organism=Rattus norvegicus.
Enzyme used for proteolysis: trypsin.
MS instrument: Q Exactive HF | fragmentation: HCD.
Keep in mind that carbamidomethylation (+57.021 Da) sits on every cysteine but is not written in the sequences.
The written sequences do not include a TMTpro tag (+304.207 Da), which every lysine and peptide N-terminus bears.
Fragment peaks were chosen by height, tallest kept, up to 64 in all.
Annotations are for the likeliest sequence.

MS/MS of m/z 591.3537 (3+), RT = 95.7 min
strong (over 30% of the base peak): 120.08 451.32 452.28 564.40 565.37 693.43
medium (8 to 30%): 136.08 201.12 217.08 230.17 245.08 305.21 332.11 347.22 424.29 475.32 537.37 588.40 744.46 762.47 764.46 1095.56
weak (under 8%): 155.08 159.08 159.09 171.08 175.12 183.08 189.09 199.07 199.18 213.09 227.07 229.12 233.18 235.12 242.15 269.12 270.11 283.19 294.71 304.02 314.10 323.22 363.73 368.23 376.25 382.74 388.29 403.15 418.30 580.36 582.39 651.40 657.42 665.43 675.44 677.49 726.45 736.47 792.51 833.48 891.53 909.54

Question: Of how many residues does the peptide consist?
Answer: It has 10 residues.

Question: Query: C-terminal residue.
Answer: Lysine (K).

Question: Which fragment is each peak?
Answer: {"imm F": 120.08, "int. AS": 159.08, "int. SE-CO": 189.09, "int. SE-H2O": 199.07, "int. DL-CO": 201.12, "int. SE": 217.08, "int. ED-H2O": 227.07, "int. DL": 229.12, "int. IQ": 242.15, "int. ED": 245.08, "tag ion": 305.21, "int. SED-H2O": 314.10, "int. SED": 332.11, "int. ASED": 403.15, "a1": 424.29, "y1": 451.32, "b1": 452.28, "a2": 537.37, "y2": 564.40, "b2": 565.37, "a3": 665.43, "y3": 677.49, "b3": 693.43, "a4": 736.47, "b4": 764.46, "y4": 792.51, "b5-H2O": 833.48, "b7": 1095.56}

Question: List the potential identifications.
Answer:
#1 FIQASEDLLK (very strong, 99%)

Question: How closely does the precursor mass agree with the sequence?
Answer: From the calculated m/z, 591.3532, an error of +0.9 ppm follows.

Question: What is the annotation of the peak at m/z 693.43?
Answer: The identity of the m/z 693.43 peak is b3: the first 3 residues (FIQ), charge 1+.